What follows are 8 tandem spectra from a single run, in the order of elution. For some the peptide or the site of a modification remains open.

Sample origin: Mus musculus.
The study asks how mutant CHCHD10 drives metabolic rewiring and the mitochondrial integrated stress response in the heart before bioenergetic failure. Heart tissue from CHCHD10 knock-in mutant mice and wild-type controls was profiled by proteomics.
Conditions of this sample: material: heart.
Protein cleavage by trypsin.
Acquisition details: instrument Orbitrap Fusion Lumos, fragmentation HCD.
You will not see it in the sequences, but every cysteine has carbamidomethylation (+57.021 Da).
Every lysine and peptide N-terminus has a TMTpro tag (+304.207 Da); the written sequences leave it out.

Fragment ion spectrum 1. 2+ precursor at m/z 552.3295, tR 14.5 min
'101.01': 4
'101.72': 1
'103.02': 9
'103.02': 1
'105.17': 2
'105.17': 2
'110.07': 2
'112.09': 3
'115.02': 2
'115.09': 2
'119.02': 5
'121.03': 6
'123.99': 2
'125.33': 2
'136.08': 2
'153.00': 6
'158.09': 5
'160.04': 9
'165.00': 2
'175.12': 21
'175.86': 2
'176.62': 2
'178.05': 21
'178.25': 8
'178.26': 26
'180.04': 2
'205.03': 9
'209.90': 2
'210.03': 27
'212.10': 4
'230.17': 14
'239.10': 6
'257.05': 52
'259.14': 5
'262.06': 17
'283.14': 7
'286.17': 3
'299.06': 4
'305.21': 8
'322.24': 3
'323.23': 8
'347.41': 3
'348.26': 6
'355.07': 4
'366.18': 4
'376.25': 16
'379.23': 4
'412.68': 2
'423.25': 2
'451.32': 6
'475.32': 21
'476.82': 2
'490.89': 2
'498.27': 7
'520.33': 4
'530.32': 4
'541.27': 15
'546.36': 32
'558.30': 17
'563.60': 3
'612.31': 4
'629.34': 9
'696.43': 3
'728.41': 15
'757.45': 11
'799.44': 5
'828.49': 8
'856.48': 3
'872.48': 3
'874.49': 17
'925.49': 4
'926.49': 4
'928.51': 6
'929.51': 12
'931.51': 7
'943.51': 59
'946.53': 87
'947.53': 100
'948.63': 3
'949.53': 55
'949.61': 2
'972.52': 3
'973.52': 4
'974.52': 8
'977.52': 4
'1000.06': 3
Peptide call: AVAPGGATR (high, 85%) or something unlisted (very low, 15%)
Elemental formula: C41[13C]7H83N13[15N]2O14
Monoisotopic mass: 1102.6419 Da
Precursor error: +2.3 ppm
Explained intensity: 23%
Source protein: E3 ubiquitin-protein ligase UBR4 (Ubr4, A2AN08)
Residues: 5067-5075
Peak assignments:
175.12	y1
558.30	y6
629.34	y7
728.41	y8
376.25	b1
475.32	b2
546.36	b3
757.45	b6
828.49	b7
158.09	y1-NH3
259.14	y2-NH3
541.27	y6-NH3
612.31	y7-NH3
348.26	a1
212.10	int PGG
283.14	int APGG
112.09	immonium R-NH3
305.21	intact tag

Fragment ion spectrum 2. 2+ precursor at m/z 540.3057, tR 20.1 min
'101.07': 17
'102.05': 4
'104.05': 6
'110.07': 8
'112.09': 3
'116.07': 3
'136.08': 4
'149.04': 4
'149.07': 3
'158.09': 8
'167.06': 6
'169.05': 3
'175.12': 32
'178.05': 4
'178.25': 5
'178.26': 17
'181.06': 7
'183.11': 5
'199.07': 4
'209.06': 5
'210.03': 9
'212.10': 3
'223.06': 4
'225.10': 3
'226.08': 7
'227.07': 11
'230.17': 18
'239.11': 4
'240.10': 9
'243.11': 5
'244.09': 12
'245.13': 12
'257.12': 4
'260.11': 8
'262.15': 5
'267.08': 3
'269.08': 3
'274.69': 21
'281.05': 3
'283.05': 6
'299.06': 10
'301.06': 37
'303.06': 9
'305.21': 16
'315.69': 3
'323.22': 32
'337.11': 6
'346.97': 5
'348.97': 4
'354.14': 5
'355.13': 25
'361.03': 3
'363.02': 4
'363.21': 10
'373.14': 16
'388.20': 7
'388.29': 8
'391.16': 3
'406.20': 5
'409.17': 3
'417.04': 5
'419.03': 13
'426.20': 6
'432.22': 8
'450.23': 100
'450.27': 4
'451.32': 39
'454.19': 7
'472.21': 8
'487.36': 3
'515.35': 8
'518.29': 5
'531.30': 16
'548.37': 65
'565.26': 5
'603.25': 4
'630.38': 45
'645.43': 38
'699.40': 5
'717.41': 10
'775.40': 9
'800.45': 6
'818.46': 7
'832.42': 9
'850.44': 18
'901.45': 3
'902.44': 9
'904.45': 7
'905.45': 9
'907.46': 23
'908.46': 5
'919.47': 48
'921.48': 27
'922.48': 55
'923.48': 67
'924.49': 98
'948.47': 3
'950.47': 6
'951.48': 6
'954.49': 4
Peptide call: no confident match

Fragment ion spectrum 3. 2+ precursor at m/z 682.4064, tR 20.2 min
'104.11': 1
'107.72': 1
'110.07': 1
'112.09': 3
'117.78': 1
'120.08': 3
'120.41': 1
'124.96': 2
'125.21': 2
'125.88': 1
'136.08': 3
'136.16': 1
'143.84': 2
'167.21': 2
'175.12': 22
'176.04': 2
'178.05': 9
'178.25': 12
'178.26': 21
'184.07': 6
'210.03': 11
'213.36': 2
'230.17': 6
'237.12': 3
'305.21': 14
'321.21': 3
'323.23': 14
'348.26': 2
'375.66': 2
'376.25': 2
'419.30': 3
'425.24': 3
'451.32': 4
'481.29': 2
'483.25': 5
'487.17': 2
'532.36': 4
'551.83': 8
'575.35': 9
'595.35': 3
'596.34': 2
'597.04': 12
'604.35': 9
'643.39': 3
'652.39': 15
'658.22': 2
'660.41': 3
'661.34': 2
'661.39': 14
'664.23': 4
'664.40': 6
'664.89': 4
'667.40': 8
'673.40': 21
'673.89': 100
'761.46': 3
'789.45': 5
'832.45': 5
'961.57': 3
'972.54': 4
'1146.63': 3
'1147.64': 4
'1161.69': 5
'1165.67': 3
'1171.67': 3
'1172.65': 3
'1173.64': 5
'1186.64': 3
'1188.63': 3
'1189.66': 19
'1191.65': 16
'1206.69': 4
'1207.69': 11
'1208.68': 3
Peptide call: ARQESLLSR (low, 55%) or something unlisted (low, 45%)
Peak assignments:
175.12	y1
575.35	y5
832.45	y7
376.25	b1
532.36	b2
660.41	b3
789.45	b4
551.83	b7++
595.35	b8++
643.39	b3-NH3
972.54	b6-NH3
1171.67	b8-H2O
1172.65	b8-NH3
348.26	a1
761.46	a4
673.40	p-H2O++
673.89	p-NH3++
112.09	immonium R-NH3
305.21	intact tag
1173.64	b8-NH3 isotope

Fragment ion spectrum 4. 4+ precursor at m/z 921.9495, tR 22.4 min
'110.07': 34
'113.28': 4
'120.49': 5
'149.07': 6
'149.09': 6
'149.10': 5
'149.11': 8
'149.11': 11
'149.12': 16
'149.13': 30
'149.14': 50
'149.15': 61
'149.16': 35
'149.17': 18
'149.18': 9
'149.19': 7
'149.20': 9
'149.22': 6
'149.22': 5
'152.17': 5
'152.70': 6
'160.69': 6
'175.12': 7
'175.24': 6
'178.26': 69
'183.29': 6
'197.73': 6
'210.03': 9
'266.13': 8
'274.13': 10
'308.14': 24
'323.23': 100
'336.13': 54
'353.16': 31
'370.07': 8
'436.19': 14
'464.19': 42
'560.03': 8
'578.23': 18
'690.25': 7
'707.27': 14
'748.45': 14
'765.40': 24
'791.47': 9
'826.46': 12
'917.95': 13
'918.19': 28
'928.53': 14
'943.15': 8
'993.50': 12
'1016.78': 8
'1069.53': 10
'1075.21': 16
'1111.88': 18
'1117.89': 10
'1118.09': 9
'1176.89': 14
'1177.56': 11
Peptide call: unknown

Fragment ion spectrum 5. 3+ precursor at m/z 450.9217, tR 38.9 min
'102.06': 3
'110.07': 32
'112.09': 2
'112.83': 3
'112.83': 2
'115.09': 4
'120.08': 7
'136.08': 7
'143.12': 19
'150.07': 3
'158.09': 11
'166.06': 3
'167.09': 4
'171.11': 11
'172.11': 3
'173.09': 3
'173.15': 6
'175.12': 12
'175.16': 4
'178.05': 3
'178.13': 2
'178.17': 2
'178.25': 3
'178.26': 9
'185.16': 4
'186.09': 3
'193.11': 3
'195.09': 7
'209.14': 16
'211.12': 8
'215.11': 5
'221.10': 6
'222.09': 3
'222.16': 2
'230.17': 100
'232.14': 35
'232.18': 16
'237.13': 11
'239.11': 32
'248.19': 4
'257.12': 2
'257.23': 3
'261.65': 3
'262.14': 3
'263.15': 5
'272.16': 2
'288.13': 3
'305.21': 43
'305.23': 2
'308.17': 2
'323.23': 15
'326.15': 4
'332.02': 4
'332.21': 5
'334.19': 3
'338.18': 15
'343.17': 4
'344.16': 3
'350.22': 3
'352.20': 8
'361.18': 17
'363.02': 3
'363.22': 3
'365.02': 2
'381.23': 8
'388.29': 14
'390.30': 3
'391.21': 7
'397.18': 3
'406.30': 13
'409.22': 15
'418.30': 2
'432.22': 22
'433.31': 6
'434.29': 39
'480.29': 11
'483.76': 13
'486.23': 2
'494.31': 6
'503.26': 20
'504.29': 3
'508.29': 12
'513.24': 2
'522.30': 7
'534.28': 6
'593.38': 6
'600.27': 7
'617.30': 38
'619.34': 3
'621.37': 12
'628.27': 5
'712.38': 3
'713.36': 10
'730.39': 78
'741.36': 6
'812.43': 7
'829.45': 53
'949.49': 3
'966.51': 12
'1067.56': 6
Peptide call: not identified

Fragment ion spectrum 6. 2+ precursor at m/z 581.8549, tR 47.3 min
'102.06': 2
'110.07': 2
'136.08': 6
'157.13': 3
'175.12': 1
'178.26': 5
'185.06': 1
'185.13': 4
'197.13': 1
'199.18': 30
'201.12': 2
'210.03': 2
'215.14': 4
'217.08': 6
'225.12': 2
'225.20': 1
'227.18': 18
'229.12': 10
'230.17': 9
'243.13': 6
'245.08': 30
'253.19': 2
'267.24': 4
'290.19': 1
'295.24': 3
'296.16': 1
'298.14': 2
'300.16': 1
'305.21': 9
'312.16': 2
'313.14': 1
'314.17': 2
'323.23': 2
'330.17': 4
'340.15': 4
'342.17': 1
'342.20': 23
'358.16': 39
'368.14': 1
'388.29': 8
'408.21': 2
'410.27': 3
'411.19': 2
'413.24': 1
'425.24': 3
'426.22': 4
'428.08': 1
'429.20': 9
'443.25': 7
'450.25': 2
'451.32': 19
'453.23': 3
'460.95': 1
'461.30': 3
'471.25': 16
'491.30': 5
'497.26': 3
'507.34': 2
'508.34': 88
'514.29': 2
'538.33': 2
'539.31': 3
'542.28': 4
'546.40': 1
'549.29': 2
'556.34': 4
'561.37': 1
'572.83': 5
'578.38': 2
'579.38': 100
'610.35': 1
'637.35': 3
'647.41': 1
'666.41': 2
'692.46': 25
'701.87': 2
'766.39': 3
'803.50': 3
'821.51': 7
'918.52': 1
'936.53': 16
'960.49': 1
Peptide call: unassigned

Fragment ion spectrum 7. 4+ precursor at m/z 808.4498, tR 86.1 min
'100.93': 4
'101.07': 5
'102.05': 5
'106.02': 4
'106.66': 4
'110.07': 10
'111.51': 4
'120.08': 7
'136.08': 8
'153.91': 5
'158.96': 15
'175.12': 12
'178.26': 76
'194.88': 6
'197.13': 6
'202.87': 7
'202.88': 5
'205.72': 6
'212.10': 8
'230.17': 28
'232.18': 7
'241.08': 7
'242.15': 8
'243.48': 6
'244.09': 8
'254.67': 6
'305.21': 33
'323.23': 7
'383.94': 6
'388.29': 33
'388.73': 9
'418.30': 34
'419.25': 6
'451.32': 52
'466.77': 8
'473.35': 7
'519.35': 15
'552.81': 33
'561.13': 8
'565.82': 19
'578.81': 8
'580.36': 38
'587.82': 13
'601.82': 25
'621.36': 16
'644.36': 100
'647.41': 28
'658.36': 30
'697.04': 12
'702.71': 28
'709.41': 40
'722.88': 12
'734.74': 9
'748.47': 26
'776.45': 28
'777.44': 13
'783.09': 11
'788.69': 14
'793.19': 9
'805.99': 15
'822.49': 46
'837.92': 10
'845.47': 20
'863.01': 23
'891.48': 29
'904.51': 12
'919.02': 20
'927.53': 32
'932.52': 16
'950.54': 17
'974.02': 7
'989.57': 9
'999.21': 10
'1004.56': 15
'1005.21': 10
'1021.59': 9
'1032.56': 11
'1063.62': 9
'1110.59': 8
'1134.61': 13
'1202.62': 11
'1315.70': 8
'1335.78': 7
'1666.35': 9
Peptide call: no peptide assigned

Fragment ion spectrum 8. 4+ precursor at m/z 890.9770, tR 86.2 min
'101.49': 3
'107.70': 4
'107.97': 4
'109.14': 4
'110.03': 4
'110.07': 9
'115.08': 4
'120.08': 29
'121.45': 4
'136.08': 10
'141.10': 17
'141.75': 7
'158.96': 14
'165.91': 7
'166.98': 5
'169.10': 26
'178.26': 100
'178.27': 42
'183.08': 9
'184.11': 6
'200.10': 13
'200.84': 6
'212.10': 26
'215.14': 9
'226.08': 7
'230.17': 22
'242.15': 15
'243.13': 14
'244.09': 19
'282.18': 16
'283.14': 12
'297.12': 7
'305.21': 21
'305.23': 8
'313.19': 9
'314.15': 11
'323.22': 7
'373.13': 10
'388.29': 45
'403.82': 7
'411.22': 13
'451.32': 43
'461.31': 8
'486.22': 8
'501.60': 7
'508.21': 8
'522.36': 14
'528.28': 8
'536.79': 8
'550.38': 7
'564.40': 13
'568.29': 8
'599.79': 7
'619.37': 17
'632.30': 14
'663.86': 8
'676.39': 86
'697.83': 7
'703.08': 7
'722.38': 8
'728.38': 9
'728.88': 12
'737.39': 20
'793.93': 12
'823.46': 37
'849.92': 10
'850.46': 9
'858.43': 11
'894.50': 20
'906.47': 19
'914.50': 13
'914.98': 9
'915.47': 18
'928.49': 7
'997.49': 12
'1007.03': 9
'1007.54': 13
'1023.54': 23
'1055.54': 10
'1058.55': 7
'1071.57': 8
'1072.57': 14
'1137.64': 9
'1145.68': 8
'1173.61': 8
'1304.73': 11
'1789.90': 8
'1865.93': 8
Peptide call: unknown